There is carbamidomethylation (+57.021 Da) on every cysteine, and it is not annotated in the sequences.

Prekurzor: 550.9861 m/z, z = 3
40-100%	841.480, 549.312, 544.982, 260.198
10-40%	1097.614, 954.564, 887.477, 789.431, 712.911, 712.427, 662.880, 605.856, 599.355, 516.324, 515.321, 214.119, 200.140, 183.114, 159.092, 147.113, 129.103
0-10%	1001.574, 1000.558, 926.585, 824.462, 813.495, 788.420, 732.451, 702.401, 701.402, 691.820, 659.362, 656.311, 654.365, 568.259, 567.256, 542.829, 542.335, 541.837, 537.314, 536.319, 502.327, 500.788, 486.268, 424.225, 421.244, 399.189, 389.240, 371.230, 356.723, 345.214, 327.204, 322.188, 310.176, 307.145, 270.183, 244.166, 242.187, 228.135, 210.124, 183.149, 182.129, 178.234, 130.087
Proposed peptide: QVVNLPLVERPVCK, 50% or QVVNLPIVERPVCK, 50%
These differ only by I and L, which have the same mass.
Observed mass: 1649.936 Da
Fragment assignments for the first candidate: y9²⁺ = 549.312; precursor-H2O³⁺ = 544.982; y1 = 147.113; y9 = 1097.614; a2 = 200.140; y1-H2O = 129.103; y11²⁺ = 662.880; y10²⁺ = 605.856; y7 = 887.477; y6 = 788.420; y1-NH3 = 130.087; b5-H2O = 536.319; b2 = 228.135; y8 = 1000.558; b2-H2O = 210.124; y8²⁺ = 500.788; y11-NH3²⁺ = 654.365; b4-NH3 = 424.225; b3 = 327.204; y2 = 307.145; b3-NH3 = 310.176; y5 = 659.362

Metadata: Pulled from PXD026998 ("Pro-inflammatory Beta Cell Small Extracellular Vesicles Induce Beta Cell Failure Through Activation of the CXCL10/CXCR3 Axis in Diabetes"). The sample originates from Mus musculus. The sample: strain: MIN6; material: small extracellular vesicles from beta cells. Digestion enzyme: trypsin. Precursors were fragmented using HCD; instrument: Orbitrap Fusion Lumos.